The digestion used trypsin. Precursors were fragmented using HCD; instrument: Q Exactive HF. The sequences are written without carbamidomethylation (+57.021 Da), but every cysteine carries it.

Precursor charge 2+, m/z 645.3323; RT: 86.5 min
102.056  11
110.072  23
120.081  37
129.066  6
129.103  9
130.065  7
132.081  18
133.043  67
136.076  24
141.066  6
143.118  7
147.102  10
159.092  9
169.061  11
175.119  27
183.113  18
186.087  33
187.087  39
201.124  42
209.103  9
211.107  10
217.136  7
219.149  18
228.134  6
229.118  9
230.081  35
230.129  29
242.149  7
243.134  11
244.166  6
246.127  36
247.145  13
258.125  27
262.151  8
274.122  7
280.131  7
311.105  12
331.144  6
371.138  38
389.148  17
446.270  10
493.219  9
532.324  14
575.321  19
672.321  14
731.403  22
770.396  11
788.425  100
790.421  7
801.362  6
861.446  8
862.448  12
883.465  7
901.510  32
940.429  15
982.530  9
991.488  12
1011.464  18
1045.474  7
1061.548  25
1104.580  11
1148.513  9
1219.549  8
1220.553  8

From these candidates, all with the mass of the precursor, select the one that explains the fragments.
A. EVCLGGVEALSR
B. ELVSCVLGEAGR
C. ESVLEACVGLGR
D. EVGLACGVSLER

A, peptide EVCLGGVEALSR. Count the b and y ions that match: 10 for A, 2 for B, 1 for C and 3 for D.

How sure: 99%
Assignments:
m/z 102.056: a1
m/z 133.043: imm. C(cam)
m/z 175.119: y1
m/z 201.124: a2
m/z 211.107: b2-H2O
m/z 228.134: int. LGG
m/z 229.118: b2
m/z 262.151: y2
m/z 331.144: int. CLG
m/z 371.138: b3-H2O
m/z 389.148: b3
m/z 446.270: y4
m/z 575.321: y5
m/z 731.403: y7
m/z 788.425: y8
m/z 901.510: y9
m/z 1061.548: y10